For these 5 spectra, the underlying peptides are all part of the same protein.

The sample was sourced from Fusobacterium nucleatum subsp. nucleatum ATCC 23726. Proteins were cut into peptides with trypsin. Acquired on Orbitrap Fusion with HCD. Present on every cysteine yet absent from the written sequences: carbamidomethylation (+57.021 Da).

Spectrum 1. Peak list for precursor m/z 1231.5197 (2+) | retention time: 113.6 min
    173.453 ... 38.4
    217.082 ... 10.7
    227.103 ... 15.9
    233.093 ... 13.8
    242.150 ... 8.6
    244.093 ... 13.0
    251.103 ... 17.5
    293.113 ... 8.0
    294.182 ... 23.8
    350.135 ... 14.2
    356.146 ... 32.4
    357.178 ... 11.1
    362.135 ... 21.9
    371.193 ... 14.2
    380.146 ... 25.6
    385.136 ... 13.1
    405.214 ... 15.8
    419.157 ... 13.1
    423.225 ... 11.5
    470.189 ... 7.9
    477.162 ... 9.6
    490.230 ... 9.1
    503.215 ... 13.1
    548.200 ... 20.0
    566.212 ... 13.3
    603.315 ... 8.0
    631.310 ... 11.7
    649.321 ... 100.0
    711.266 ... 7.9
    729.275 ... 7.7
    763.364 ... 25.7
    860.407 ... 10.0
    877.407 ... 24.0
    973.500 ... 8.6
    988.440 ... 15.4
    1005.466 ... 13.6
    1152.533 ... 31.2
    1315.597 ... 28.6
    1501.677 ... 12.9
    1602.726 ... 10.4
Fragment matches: {"y2": 294.182, "y3": 423.225, "y5": 649.321, "y6": 763.364, "y7": 877.407, "y8": 1005.466, "y9": 1152.533, "y10": 1315.597, "y11": 1501.677, "y12": 1602.726, "b3": 350.135, "b5": 566.212, "b6": 729.275, "y3-H2O": 405.214, "y5-H2O": 631.310, "y8-NH3": 988.440, "b4-H2O": 419.157, "b5-H2O": 548.200, "b6-H2O": 711.266, "int SE": 217.082, "int PE": 227.103, "int YS-H2O": 233.093, "int YS": 251.103, "int EY": 293.113, "int PEE": 356.146, "int YSE-H2O": 362.135, "int YSE": 380.146, "int NPEE": 470.189, "int PEEF": 503.215}
Peptide: ADYSEYMTWYFQNNPEEFK
Confidence: 99%
Could also be: nothing close

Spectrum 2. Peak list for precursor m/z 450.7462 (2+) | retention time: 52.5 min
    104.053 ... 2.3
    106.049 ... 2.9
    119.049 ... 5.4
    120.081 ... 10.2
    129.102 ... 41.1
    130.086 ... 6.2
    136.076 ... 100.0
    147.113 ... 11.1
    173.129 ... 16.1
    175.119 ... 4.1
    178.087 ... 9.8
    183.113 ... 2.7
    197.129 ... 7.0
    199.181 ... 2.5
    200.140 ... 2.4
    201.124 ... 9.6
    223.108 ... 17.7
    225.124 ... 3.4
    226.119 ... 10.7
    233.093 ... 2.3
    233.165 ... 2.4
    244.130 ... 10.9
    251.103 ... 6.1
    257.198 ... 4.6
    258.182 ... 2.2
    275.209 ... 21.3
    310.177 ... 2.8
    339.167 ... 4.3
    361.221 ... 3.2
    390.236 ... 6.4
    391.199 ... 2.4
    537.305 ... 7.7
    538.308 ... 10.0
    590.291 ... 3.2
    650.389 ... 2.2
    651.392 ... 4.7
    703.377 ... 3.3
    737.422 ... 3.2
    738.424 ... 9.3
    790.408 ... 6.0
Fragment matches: {"y1": 147.113, "y2": 275.209, "y3": 390.236, "y4": 537.305, "y5": 650.389, "y6": 737.422, "b2": 251.103, "y1-H2O": 129.102, "y1-NH3": 130.086, "y2-H2O": 257.198, "y2-NH3": 258.182, "b2-H2O": 233.093, "a2": 223.108, "int SI-CO": 173.129, "int SI-H2O": 183.113, "int SI": 201.124, "int DK": 244.130, "int FDK": 391.199, "imm. F": 120.081, "imm. Y": 136.076}
Peptide: YSIFDKK
Confidence: 99%
Could also be: nothing close

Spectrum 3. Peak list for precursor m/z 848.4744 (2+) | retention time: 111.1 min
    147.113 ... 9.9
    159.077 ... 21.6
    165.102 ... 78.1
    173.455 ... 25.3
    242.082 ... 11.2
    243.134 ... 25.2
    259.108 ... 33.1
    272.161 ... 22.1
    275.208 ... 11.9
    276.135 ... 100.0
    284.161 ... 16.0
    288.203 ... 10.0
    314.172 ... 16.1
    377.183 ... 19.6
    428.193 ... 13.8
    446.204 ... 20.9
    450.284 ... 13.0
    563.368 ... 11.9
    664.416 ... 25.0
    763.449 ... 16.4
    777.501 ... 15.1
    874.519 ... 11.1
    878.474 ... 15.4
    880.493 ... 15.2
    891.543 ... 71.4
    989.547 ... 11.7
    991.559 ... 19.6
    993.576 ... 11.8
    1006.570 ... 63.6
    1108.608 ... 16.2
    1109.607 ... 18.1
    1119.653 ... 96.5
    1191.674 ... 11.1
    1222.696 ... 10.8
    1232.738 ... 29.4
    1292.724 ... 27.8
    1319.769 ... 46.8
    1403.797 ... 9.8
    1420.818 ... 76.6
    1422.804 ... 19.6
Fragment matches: {"y1": 147.113, "y3": 450.284, "y4": 563.368, "y5": 664.416, "y6": 777.501, "y7": 891.543, "y8": 1006.570, "y9": 1119.653, "y10": 1232.738, "y11": 1319.769, "y12": 1420.818, "b2": 276.135, "b3": 377.183, "y7-NH3": 874.519, "y8-NH3": 989.547, "y12-NH3": 1403.797, "b2-NH3": 259.108, "b4-H2O": 446.204}
Peptide: FQTSILDNLTIFRK
Confidence: 99%
Could also be: nothing close

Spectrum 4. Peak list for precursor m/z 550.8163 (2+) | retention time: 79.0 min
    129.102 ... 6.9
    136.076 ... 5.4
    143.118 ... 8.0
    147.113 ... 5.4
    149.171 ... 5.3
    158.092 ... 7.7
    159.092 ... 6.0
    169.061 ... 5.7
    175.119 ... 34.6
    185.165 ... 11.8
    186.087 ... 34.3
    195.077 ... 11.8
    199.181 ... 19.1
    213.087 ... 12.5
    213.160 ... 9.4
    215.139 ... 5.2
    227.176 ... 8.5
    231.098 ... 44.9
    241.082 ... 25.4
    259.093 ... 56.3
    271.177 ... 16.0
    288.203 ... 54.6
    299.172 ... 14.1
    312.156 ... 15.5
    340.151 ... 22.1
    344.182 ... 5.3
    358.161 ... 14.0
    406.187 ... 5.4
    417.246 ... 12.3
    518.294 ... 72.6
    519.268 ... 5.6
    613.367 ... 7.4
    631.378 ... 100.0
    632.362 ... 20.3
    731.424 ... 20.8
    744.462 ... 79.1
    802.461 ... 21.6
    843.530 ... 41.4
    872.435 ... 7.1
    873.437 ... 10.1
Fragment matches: {"y1": 175.119, "y3": 406.187, "y4": 519.268, "y6": 731.424, "y7": 802.461, "b2": 186.087, "b3": 299.172, "b2-NH3": 169.061, "a2": 158.092, "a3": 271.177}
Peptide: ANIAVIIACR
Confidence: 99%
Could also be: nothing close
Likely interfering peptide: EEVLLTEIR, 2+, precursor 551.31. Ions: b2 259.093, y2 288.203, b3 358.161, y3 417.246, y4 518.294, y5 631.378, y6 744.462, y7 843.530

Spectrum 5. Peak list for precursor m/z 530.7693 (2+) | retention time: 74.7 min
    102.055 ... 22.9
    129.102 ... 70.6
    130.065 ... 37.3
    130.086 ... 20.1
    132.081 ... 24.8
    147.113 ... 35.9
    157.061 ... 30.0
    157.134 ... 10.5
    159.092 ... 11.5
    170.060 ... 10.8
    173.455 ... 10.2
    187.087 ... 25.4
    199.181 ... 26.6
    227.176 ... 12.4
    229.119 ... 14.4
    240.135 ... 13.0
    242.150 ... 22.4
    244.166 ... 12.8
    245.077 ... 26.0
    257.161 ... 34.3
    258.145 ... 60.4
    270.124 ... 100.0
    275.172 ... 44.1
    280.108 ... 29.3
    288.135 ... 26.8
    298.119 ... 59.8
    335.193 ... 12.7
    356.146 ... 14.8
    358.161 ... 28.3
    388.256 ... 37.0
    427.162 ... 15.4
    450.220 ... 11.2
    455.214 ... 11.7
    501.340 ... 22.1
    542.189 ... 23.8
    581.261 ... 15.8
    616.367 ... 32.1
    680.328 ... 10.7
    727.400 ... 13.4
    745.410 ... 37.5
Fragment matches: {"y1": 147.113, "y2": 275.172, "y3": 388.256, "y4": 501.340, "y5": 616.367, "y6": 745.410, "y1-H2O": 129.102, "y1-NH3": 130.086, "y2-H2O": 257.161, "y2-NH3": 258.145, "y6-H2O": 727.400, "b2-H2O": 298.119, "b3-H2O": 427.162, "b4-H2O": 542.189, "a1": 102.055, "a2": 288.135, "int II-CO": 199.181, "int II": 227.176, "int DI": 229.119, "int IQ": 242.150, "int ED": 245.077, "int EDI": 358.161, "imm. W": 159.092}
Peptide: EWEDIIQK
Confidence: 99%
Could also be: nothing close

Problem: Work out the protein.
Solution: Cytidylyltransferase (spsF, D5RFG0).

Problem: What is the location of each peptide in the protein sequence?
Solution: YSIFDKK (27-33), EWEDIIQK (68-75), FQTSILDNLTIFRK (107-120), ANIAVIIACR (338-347), ADYSEYMTWYFQNNPEEFK (490-508).

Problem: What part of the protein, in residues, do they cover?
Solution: Residue count: 58 covered of 595 total (10%).